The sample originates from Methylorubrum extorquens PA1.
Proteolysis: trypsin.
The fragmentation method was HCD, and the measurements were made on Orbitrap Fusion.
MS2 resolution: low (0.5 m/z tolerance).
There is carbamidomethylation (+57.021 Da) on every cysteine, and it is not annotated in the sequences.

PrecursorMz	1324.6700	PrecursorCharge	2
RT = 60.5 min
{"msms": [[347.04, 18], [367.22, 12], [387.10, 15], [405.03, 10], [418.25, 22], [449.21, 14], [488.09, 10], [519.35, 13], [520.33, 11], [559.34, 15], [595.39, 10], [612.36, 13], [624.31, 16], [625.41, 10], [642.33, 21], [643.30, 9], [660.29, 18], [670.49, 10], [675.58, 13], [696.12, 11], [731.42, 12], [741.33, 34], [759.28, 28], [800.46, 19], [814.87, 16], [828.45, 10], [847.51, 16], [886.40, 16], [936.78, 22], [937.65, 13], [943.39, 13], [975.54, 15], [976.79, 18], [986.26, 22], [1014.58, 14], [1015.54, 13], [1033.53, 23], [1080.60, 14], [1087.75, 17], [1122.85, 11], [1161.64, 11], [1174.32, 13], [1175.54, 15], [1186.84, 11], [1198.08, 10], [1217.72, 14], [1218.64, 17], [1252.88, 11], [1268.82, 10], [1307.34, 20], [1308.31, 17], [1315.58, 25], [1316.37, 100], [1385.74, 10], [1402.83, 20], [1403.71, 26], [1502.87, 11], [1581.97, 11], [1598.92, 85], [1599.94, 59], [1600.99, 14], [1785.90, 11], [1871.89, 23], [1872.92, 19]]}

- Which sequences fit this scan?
  1. EFGAATTVSWPVGQGGKGNEGVTATVK | secure, 99%

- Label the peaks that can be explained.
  {"y3": 347.04, "b4-H2O": 387.10, "b4": 405.03, "y4": 418.25, "y5": 519.35, "b6-H2O": 559.34, "b7-H2O": 660.29, "y7": 675.58, "b8-H2O": 759.28, "y19++": 936.78, "y10": 975.54, "y20++": 986.26, "y23++": 1122.85, "y25++": 1186.84, "y13": 1217.72, "a12": 1218.64, "parent-H2O++": 1315.58, "y15-NH3": 1385.74, "y15": 1402.83, "y17": 1598.92, "y17 isotope": 1599.94, "y19": 1871.89, "y19 isotope": 1872.92}

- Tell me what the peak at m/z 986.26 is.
  m/z 986.26 is identified as y20++, representing the last 20 residues (VSWPVGQGGKGNEGVTATVK), charge 2+.

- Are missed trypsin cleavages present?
  The peptide has 1, after K17.

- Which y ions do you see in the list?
  y3, y4, y5, y7, y10, y13, y15, y17, y19, y20, y23 and y25.